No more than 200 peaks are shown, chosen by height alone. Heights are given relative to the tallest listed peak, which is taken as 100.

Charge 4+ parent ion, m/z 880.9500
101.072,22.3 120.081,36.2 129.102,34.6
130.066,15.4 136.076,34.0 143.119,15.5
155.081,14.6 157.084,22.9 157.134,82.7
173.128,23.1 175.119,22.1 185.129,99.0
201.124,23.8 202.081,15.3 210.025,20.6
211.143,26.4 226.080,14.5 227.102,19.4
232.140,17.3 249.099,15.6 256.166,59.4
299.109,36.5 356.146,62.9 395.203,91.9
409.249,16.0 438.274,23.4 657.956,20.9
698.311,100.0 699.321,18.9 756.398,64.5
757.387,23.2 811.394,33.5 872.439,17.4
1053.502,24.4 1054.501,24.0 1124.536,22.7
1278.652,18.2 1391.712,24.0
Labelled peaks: 101.072 = immonium Q, 136.076 = immonium Y, 155.081 = GP internal, 157.134 = a2, 173.128 = VT-CO internal, 175.119 = y1, 185.129 = b2, 201.124 = VT internal, 202.081 = SN internal, 211.143 = PL internal, 227.102 = PE internal, 232.140 = y2, 256.166 = b3, 356.146 = PEE internal, 395.203 = y3, 438.274 = b5-H2O, 698.311 = y6, 699.321 = y6 M+1, 811.394 = y7, 1053.502 = y9, 1054.501 = y9 M+1, 1124.536 = y10
Putative peptide: AIAVTVQEMVTKSNTSPEELGPLANQLTSDYGR via the M+1 peak
Estimated confidence: 90%
Other candidates: none
PTMs: none
Matched intensity: 69%
Source protein: Talin-1 (TLN1, Q9Y490)
Residues: 1863-1895
Species: Homo sapiens
Measured neutral mass: 3519.771 Da (M+1 peak)

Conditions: Sample: Homo sapiens. Recorded for this sample: material: peripheral blood mononuclear cells; treatment: untreated control; extract: cytoplasmic proteins; method: LC-MS/MS, Q Exactive. For digestion, trypsin was used. Acquired with HCD fragmentation.